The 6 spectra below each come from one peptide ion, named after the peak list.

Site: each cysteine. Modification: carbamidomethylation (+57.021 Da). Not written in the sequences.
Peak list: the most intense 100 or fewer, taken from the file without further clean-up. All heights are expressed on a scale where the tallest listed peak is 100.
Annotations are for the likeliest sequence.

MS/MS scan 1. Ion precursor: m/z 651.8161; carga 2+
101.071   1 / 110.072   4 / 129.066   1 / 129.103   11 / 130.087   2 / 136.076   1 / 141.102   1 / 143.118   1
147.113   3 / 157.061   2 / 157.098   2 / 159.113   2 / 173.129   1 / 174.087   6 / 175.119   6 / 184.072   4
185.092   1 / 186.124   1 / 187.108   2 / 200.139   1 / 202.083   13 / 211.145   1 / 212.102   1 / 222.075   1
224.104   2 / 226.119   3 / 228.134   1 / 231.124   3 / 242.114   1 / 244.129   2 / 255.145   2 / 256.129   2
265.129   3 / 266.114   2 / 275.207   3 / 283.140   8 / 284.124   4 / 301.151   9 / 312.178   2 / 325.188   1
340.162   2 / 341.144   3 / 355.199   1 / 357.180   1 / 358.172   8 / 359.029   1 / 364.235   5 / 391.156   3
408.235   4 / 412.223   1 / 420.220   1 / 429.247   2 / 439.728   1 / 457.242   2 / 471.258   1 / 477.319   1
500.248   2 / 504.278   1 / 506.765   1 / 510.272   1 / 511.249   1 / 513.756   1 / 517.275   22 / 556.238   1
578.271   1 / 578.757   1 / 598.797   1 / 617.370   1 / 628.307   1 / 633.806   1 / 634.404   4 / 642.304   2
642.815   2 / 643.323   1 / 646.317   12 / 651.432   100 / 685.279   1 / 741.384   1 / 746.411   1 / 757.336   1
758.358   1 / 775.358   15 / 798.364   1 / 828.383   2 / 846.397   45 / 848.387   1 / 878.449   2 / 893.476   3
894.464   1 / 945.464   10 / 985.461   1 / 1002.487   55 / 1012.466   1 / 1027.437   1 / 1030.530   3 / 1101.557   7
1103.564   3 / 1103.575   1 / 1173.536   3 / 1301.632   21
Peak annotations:
- 129.103: int(VG-28)
- 157.098: int(VG)
- 159.113: int(SV-28)
- 174.087: a2
- 175.119: y1
- 184.072: b2-18
- 187.108: int(SV)
- 202.083: b2
- 226.119: int(SVG-18)
- 228.134: int(GVA)
- 244.129: int(SVG)
- 283.140: b3-18
- 284.124: b3-17
- 301.151: b3
- 340.162: b4-18
- 341.144: b4-17
- 357.180: int(GVAE)
- 358.172: b4
- 420.220: y4
- 429.247: a5
- 457.242: b5
- 500.248: y5-17
- 510.272: b6-18
- 511.249: b6-17
- 517.275: y5
- 628.307: y6-18
- 642.815: precursor-18^2+
- 646.317: y6
- 775.358: y7
- 828.383: y8-18
- 846.397: y8
- 945.464: y9
- 985.461: y10-17
- 1002.487: y10
- 1101.557: y11
Interpretation: NSVGVAEEPTSGR (0.99)
Bonds covered: 9 of 12
Precursor neutral mass: 1301.618 Da
Stretches of unproven order: N1-S2, T10-G12

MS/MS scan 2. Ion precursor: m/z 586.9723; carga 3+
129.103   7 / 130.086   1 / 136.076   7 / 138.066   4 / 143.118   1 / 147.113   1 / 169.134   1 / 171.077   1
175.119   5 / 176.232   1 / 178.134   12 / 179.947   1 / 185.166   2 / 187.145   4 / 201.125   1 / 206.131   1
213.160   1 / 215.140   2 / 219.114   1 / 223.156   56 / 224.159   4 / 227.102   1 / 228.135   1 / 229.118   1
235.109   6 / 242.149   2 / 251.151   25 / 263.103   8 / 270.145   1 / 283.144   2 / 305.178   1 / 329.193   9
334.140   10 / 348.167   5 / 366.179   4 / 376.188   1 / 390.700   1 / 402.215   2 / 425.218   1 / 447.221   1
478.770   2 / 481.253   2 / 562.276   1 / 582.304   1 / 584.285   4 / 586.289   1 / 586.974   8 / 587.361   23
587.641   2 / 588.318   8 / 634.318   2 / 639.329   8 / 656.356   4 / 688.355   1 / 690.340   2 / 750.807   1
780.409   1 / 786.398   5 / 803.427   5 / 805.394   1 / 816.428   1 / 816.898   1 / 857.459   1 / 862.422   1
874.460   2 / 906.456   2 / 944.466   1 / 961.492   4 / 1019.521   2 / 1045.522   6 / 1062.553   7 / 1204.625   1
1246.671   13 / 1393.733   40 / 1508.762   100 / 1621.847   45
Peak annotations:
- 175.119: y1
- 187.145: int(LT-28)
- 201.125: int(ID-28)
- 215.140: int(LT)
- 219.114: int(FA)
- 223.156: a2
- 224.159: a2 13C
- 229.118: int(ID)
- 235.109: int(DF-28)
- 251.151: b2
- 263.103: int(DF)
- 329.193: y3
- 334.140: int(DFA)
- 348.167: b3-18
- 366.179: b3
- 376.188: int(IDF)
- 390.700: b7-18^2+
- 402.215: y8^2+
- 447.221: int(IDFA)
- 481.253: y10^2+
- 582.304: y6-17
- 584.285: b5
- 586.974: precursor^3+
- 639.329: y7-17
- 656.356: y7
- 688.355: y14-18^2+
- 780.409: b7-18
- 786.398: y8-17
- 803.427: y8
- 874.460: y9
- 944.466: y10-17
- 961.492: y10
- 1045.522: y11-17
- 1062.553: y11
- 1246.671: y13
- 1393.733: y14
- 1508.762: y15
- 1621.847: y16
Interpretation: HIDFALTSAFGGGRPGR (0.99)
Bonds covered: 12 of 16
Protein match: Uncharacterized protein (BJF96_g8704, A0A2J8BT39)
Precursor neutral mass: 1757.895 Da
Stretches of unproven order: G11-R14, P15-G16

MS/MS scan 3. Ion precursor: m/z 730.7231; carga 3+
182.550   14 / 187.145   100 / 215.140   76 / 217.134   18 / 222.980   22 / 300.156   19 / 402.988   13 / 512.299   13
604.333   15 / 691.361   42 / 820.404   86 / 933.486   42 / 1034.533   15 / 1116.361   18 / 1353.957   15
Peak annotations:
- 187.145: a2
- 215.140: b2
- 300.156: int(DAL)
- 604.333: y6
- 691.361: y7
- 820.404: y8
- 933.486: y9
- 1034.533: y10
Interpretation: TLVDALAPFVETLESSGDVVK (0.90)
Bonds covered: 6 of 20
Precursor neutral mass: 2189.147 Da
Stretches of unproven order: T1-L2, V3-E11, S16-K21

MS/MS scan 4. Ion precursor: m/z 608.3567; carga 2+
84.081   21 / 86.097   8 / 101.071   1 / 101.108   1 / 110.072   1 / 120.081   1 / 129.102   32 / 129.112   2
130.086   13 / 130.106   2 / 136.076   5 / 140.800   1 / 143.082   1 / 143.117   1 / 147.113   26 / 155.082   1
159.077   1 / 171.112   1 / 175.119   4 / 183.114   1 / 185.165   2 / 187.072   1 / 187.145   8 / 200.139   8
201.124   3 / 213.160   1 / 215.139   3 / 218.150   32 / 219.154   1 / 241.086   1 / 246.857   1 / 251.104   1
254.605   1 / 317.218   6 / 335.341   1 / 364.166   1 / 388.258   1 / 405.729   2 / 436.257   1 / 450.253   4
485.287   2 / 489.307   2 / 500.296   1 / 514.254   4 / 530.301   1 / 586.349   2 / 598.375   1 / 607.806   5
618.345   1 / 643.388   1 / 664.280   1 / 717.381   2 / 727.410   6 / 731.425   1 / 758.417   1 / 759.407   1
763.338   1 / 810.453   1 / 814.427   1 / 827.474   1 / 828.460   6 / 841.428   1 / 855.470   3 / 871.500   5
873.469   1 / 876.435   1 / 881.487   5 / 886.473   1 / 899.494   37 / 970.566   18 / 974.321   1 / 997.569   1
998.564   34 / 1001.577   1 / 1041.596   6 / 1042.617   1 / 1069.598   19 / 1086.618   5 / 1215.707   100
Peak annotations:
- 84.081: imm(K-17)
- 86.097: imm(L/I)
- 101.108: imm(K)
- 129.102: y1-18
- 129.112: imm(R)
- 130.086: y1-17
- 130.106: y1-18 13C
- 143.117: int(AV-28)
- 147.113: y1
- 171.112: int(AV)
- 187.145: a2
- 200.139: y2-18
- 201.124: y2-17
- 215.139: b2
- 218.150: y2
- 219.154: y2 13C
- 317.218: y3
- 388.258: y4
- 405.729: b7-18^2+
- 450.253: b8^2+
- 485.287: b4
- 489.307: y5
- 598.375: b5
- 618.345: y6
- 727.410: b6
- 731.425: y7
- 810.453: b7-18
- 828.460: b7
- 871.500: a8
- 881.487: b8-18
- 899.494: b8
- 970.566: a9
- 998.564: b9
- 1001.577: y9
- 1069.598: b10
- 1215.707: precursor
Interpretation: TLNRLETAVAK (0.99)
Bonds covered: 8 of 10
Protein match: ATP synthase subunit 5, mitochondrial (BJF96_g885, A0A2J8CW02)
Precursor neutral mass: 1214.699 Da
Stretches of unproven order: T1-L2, N3-R4

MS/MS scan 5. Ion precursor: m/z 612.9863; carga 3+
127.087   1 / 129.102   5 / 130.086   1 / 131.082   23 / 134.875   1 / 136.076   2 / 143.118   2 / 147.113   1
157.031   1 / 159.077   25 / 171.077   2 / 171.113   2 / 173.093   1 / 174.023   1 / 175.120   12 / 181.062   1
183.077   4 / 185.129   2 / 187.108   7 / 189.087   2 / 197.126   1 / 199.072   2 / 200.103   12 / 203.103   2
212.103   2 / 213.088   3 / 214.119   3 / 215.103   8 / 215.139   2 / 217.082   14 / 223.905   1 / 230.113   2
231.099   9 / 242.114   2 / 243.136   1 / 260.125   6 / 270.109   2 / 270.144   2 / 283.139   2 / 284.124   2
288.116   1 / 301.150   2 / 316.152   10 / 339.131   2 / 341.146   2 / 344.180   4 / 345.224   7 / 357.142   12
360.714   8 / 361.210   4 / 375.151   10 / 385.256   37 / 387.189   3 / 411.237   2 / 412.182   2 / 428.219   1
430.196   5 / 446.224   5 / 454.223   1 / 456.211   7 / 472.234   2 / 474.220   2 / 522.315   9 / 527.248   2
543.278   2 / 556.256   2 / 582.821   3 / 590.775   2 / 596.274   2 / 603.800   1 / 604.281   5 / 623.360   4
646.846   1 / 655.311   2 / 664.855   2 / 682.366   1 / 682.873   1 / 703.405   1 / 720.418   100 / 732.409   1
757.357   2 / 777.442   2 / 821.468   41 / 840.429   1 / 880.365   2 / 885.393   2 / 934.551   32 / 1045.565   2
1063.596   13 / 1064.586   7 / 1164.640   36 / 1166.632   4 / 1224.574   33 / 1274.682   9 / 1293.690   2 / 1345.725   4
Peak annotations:
- 131.082: a2
- 143.118: int(VA-28)
- 159.077: b2
- 171.113: int(VA)
- 173.093: int(AT)
- 175.120: y1
- 187.108: int(DV-28)
- 189.087: int(TD-28)
- 199.072: int(TD-18)
- 200.103: int(AQ)
- 203.103: int(TE-28)
- 212.103: int(QT-18)
- 213.088: int(TE-18)
- 215.103: int(DV)
- 215.139: int(LT)
- 217.082: int(TD)
- 230.113: int(QT)
- 231.099: int(TE)
- 242.114: b3-18
- 243.136: int(EL)
- 260.125: b3
- 283.139: int(AQT-18)
- 301.150: int(AQT)
- 316.152: int(TDV)
- 344.180: int(TEL)
- 357.142: b4-18
- 360.714: y6^2+
- 375.151: b4
- 385.256: y3
- 387.189: int(ATDV)
- 411.237: y7^2+
- 430.196: int(AQTE)
- 446.224: a5
- 456.211: b5-18
- 474.220: b5
- 522.315: y4
- 527.248: b6-18
- 582.821: y10^2+
- 623.360: y5
- 646.846: y11^2+
- 655.311: b7-18
- 682.366: y12^2+
- 682.873: y12^2+ 13C
- 720.418: y6
- 821.468: y7
- 885.393: b9-18
- 934.551: y8
- 1045.565: y9-18
- 1063.596: y9
- 1164.640: y10
- 1274.682: y11-18
- 1345.725: y12-18
Interpretation: SATDVAQTELTPTHPIR (0.99)
Bonds covered: 14 of 16
Protein match: 14-3-3 domain-containing protein (BJF96_g7438, A0A2J8BWQ1)
Precursor neutral mass: 1835.937 Da
Stretches of unproven order: S1-A2, P15-I16

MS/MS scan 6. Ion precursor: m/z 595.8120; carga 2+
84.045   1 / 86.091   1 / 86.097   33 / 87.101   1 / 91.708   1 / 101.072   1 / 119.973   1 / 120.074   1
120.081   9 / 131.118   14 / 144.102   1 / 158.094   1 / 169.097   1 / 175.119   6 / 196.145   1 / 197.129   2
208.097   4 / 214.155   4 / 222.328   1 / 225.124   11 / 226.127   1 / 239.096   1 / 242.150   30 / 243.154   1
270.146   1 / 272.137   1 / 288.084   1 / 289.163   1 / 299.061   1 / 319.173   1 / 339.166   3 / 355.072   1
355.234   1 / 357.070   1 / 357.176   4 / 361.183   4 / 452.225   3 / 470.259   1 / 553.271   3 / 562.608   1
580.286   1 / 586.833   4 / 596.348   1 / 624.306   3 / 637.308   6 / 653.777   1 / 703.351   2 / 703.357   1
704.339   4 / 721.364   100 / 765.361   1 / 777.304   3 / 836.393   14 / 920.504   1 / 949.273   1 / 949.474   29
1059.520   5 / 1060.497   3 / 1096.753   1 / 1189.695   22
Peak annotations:
- 84.045: imm(Q-17)
- 86.097: imm(L/I)
- 87.101: imm(L/I) 13C
- 101.072: imm(Q)
- 158.094: y1-17
- 169.097: int(PA)
- 175.119: y1
- 214.155: a2
- 225.124: b2-17
- 226.127: b2-17 13C
- 242.150: b2
- 243.154: b2 13C
- 270.146: int(PAT)
- 272.137: y2-17
- 289.163: y2
- 355.234: b3
- 357.176: int(QLD)
- 361.183: y6^2+
- 452.225: y3
- 470.259: b4
- 553.271: y4
- 624.306: y5
- 703.351: y6-18
- 704.339: y6-17
- 721.364: y6
- 836.393: y7
- 949.474: y8
- 1059.520: y9-18
- 1060.497: y9-17
Interpretation: IQLDPATYNR (0.99)
Bonds covered: 8 of 9
Precursor neutral mass: 1189.609 Da
Stretches of unproven order: I1-Q2

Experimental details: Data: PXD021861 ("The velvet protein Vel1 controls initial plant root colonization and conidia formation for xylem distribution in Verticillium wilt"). Sampled organism(s): Verticillium dahliae JR2. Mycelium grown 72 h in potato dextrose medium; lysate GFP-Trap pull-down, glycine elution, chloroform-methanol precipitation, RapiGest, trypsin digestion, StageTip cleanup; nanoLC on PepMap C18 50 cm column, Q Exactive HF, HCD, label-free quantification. The proteins had been digested by trypsin. Instrument of acquisition: Q Exactive HF. Processing: isotope clusters collapsed and converted to charge 1; other peaks left as measured.